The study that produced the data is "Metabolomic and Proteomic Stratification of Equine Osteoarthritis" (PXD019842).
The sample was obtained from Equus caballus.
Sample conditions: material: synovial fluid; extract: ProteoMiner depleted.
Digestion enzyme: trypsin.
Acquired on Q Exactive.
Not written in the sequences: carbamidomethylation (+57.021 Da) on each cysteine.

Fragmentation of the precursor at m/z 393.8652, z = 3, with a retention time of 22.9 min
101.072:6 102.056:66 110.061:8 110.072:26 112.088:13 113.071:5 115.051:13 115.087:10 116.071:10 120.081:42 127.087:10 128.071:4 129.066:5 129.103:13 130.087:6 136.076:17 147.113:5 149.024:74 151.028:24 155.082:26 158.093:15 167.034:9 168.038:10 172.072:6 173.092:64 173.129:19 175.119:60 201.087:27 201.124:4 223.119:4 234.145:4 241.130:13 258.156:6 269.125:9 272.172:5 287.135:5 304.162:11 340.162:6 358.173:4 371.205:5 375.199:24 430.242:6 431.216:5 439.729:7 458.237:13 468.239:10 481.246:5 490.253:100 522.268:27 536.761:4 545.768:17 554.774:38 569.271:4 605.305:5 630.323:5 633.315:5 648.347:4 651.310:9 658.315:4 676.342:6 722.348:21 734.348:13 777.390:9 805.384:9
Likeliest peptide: AETRAEFAER
Match confidence: 0.99
Also possible: nothing close
Chemical formula: C49H78N16O18; Theoretical neutral mass: 1178.5680 Da; Precursor error: +4.9 ppm; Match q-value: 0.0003; Neutral mass: 1178.574 Da; Cleavage: one end was not made by the enzyme
Explained peaks: y1 (175.119), y2 (304.162), y3 (375.199), y4 (522.268), y5 (651.310), y6 (722.348), y7 2+ (439.729), y8 2+ (490.253), y9 2+ (554.774), b2 (201.087), b4 (458.237), b6 (658.315), b7 (805.384), y1-NH3 (158.093), y2-NH3 (287.135), y3-NH3 (358.173), y7-NH3 2+ (431.216), y8-H2O 2+ (481.246), y9-H2O 2+ (545.768), a2 (173.092), a4 (430.242), a6 (630.323), a7 (777.390), int TR (258.156), imm(E) (102.056), imm(R-NH3) (112.088), imm(F) (120.081)